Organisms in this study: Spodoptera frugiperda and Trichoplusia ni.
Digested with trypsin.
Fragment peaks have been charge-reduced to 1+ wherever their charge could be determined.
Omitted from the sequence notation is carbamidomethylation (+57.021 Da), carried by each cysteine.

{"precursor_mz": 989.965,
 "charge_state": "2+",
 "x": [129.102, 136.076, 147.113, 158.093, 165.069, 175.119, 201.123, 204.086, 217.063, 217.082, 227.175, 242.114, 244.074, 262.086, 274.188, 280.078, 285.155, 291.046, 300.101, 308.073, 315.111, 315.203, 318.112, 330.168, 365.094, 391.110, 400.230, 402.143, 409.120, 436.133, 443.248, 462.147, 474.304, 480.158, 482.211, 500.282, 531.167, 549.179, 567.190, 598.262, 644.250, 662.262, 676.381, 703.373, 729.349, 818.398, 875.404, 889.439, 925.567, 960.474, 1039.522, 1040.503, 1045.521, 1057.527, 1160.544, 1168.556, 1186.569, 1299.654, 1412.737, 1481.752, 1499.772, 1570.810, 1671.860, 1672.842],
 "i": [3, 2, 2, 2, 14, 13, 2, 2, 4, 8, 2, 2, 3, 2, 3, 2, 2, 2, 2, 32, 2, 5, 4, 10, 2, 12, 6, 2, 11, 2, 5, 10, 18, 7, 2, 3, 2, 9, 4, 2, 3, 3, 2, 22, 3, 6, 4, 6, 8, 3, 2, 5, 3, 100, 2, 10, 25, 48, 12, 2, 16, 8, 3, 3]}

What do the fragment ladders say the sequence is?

The precursor sits at m/z 989.965 with charge 2+, so the neutral mass is 1977.915 Da.

Stepping through the y ions from the C-terminus, beginning from water plus a proton (19.018):
y1 175.119: +156.101 = R
y2 274.188: +99.069 = V
y4 474.304: +200.116 = tentatively L/I + S, or T + V, order unknown
y6 703.373: +229.069 = tentatively D + N, order unknown
y7 818.398: +115.025 = D
y8 889.439: +71.041 = A
y9 960.474: +71.035 = A
y10 1057.527: +97.053 = P
y11 1186.569: +129.042 = E
y12 1299.654: +113.085 = L/I
y13 1412.737: +113.083 = L/I
y14 1499.772: +87.035 = S
y15 1570.810: +71.038 = A
y16 1671.860: +101.050 = T
The whole peptide (MH+) lies 307.06 above the last y ion, matching tentatively C(+57.02) + M(+15.99), order unknown

We read the b series from the N-terminus, starting from a proton (1.007):
b2 308.073: +307.066 = tentatively C(+57.02) + M(+15.99), order unknown
b3 409.120: +101.047 = T
b4 480.158: +71.038 = A
b5 567.190: +87.032 = S

Reading, N- to C-terminus: [307.066]TASLLEPAAD[229.069][200.116]VR (unresolved stretches are given as masses). L is written for L/I.

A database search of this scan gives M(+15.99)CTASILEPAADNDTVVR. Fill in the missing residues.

307.066 = M(+15.99)C(+57.02) (calculated 307.066)
229.069 = ND (calculated 229.070)
200.116 = TV (calculated 200.116)
The whole peptide comes to 1977.914 Da, against 1977.915 measured.

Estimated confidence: secure, 99%
Fragment assignments: 1057.527 [y10+], 1299.654 [y12+], 308.073 [b2+], 1186.569 [y11+], 703.373 [y6+], 474.304 [y4+], 1499.772 [y14+], 175.119 [y1+], 1412.737 [y13+], 391.110 [b3-H2O+], 409.120 [b3+], 462.147 [b4-H2O+], 1168.556 [y11-H2O+], 549.179 [b5-H2O+], 217.082 [internal DT], 1570.810 [y15+], 480.158 [b4+], 818.398 [y7+], 889.439 [y8+], 443.248 [internal SILE], 1040.503 [y10-NH3+], 567.190 [b5+], 960.474 [y9+], 274.188 [y2+], 1671.860 [y16+], 244.074 [b2-CH4SO+], 662.262 [b6-H2O+], 280.078 [a2+], 1039.522 [y10-H2O+], 1481.752 [y14-H2O+], 227.175 [internal IL], 158.093 [y1-NH3+], 201.123 [internal SI], 262.086 [internal CT]